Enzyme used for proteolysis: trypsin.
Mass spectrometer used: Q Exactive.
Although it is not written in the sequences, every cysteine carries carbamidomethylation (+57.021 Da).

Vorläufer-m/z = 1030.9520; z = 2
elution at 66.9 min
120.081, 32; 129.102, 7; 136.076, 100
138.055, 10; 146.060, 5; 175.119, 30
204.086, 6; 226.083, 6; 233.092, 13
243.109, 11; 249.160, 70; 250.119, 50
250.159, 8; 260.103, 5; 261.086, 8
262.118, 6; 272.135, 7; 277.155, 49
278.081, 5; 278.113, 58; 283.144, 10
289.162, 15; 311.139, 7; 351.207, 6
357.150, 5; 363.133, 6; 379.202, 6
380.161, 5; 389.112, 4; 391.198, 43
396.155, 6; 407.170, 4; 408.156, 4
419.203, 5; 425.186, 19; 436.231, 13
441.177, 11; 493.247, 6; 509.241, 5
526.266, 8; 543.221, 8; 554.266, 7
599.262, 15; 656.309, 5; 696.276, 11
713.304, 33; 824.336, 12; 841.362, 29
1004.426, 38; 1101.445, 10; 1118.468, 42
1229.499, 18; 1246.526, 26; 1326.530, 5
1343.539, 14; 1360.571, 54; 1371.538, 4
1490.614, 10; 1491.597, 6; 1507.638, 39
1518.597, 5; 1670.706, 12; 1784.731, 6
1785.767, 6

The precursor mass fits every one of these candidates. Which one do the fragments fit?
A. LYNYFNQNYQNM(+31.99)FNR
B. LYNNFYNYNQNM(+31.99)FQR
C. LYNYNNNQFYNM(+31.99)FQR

LYNYFNQNYQNM(+31.99)FNR (A).

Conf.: very likely
Peaks accounted for:
m/z 120.08: imm. F
m/z 136.08: imm. Y
m/z 175.12: y_1
m/z 243.11: internal NQ
m/z 249.16: a_2
m/z 250.12: internal YN-CO
m/z 262.12: internal FN
m/z 272.14: y_2-NH3
m/z 277.16: b_2
m/z 278.08: internal NM(+31.99)
m/z 278.11: internal YN
m/z 283.14: internal YF-CO
m/z 289.16: y_2
m/z 311.14: internal YF
m/z 357.15: internal NQN
m/z 391.20: b_3
m/z 419.20: y_3-NH3
m/z 436.23: y_3
m/z 441.18: internal YNY
m/z 526.27: a_4
m/z 554.27: b_4
m/z 599.26: y_4
m/z 696.28: y_5-NH3
m/z 713.30: y_5
m/z 824.34: y_6-NH3
m/z 841.36: y_6
m/z 1004.43: y_7
m/z 1101.45: y_8-NH3
m/z 1118.47: y_8
m/z 1229.50: y_9-NH3
m/z 1246.53: y_9
m/z 1343.54: y_10-NH3
m/z 1360.57: y_10
m/z 1490.61: y_11-NH3
m/z 1507.64: y_11
m/z 1670.71: y_12
m/z 1784.73: y_13